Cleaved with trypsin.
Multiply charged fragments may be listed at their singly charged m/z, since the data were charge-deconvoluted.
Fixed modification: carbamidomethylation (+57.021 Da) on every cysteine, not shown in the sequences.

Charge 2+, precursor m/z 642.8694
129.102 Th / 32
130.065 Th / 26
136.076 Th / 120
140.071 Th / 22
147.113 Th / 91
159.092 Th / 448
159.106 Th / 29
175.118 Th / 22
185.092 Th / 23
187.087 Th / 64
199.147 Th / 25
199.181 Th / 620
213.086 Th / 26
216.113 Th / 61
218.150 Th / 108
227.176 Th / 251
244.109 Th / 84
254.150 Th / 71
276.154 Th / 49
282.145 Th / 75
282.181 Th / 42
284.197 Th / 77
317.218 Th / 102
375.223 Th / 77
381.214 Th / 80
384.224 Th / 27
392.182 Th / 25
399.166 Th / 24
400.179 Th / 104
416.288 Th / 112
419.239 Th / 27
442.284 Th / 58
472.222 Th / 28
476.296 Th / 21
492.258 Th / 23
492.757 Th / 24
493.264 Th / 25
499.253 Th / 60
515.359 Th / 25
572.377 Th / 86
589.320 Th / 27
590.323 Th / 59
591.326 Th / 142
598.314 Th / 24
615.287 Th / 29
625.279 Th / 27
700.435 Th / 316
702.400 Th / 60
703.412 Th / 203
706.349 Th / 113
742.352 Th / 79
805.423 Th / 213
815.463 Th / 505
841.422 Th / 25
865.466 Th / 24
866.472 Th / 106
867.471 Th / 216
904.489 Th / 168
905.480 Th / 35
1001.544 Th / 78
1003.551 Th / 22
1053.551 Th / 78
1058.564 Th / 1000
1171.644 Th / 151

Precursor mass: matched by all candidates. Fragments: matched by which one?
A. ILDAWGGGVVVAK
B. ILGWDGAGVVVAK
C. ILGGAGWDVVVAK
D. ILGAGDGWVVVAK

Best fit: B

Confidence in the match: 0.99
Assigned peaks: {"147.11": "y1", "218.15": "y2", "317.22": "y3", "416.29": "y4", "515.36": "y5", "572.38": "y6", "700.44": "y8", "815.46": "y9", "1001.54": "y10", "1058.56": "y11", "1171.64": "y12", "227.18": "b2", "284.20": "b3", "129.10": "y1-H2O", "492.76": "y10-NH3++", "199.18": "a2", "216.11": "internal GW-CO", "244.11": "internal GW", "472.22": "internal LGWD", "159.09": "immonium W", "493.26": "y10-NH3++ isotope"}